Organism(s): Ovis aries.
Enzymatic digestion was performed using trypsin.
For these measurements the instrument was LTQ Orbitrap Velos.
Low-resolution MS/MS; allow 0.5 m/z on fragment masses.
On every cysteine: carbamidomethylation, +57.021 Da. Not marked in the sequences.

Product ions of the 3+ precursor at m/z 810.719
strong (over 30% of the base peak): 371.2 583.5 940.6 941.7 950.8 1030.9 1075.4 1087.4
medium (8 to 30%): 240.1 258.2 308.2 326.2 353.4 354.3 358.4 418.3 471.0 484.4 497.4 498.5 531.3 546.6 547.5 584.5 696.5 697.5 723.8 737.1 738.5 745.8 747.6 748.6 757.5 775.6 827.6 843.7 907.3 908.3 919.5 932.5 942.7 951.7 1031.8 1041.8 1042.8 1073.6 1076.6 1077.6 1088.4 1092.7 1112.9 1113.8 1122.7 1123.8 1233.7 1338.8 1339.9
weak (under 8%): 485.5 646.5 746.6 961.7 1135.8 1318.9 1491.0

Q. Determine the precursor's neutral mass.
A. With 1.00728 as the proton mass, (m/z − 1.00728) × 3 = 2429.135 Da.

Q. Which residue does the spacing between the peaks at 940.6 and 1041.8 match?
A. The observed gap, 101.2, agrees with the residue mass of threonine (T), 101.0.

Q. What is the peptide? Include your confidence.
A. CPLCSCSARPEATPFLVAHTR (secure)

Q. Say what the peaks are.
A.
| m/z | ion |
|---|---|
| 240.1 | b2-H2O |
| 258.2 | b2 |
| 371.2 | b3 |
| 471.0 | y8^2 |
| 484.4 | y4 |
| 485.5 | y4 13C |
| 531.3 | b4 |
| 583.5 | y5 |
| 584.5 | y5 13C |
| 696.5 | y6 |
| 737.1 | b13-H2O^2 |
| 745.8 | b13^2 |
| 757.5 | y20^3 |
| 843.7 | y7 |
| 907.3 | y16^2 |
| 940.6 | y8 |
| 941.7 | y8 13C |
| 950.8 | y17^2 |
| 1030.9 | y18^2 |
| 1041.8 | y9 |
| 1042.8 | y9 13C |
| 1075.4 | b9-NH3 |
| 1087.4 | y19^2 |
| 1092.7 | b9 |
| 1135.8 | y20^2 |
| 1338.8 | y12 |

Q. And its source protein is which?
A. Inhibin alpha chain (INHA, P38440), residues 99 to 119 (not unique: other genes encoding it, 1).

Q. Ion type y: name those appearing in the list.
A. y4, y5, y6, y7, y8, y9, y12, y16, y17, y18, y19 and y20.

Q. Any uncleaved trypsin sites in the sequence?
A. Missed cleavages: none.